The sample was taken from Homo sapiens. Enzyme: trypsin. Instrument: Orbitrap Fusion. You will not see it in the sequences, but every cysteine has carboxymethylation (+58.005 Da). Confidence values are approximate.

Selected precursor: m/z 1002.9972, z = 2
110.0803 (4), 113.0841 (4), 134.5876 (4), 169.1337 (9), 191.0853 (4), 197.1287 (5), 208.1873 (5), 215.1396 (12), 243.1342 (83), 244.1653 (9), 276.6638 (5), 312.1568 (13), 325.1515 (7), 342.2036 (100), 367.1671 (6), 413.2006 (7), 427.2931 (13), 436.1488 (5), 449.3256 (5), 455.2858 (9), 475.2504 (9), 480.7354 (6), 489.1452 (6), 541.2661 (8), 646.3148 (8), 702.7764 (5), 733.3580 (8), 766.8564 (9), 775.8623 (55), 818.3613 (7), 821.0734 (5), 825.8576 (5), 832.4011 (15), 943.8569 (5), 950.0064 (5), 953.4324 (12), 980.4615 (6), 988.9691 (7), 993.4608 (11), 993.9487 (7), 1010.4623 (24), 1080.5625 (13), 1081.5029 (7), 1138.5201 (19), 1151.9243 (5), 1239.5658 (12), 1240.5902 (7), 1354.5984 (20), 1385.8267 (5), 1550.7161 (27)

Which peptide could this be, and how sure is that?
IEVLPVDTGAGGYSGNSGSPK
Reliability: almost certain

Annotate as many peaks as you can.
244.1653 y2 | 475.2504 y5 | 646.3148 y7 | 733.3580 y8 | 953.4324 y10 | 1010.4623 y11 | 1081.5029 y12 | 1138.5201 y13 | 1239.5658 y14 | 1354.5984 y15 | 1550.7161 y17 | 775.8623 y17²⁺ | 832.4011 y18²⁺ | 243.1342 b2 | 342.2036 b3 | 455.2858 b4 | 766.8564 y17-H2O²⁺ | 215.1396 a2 | 427.2931 a4 | 169.1337 int PV-CO | 197.1287 int PV | 312.1568 int PVD | 541.2661 int PVDTGA

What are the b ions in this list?
b2, b3 and b4.

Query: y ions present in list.
y2, y5, y7, y8, y10, y11, y12, y13, y14, y15, y17 and y18.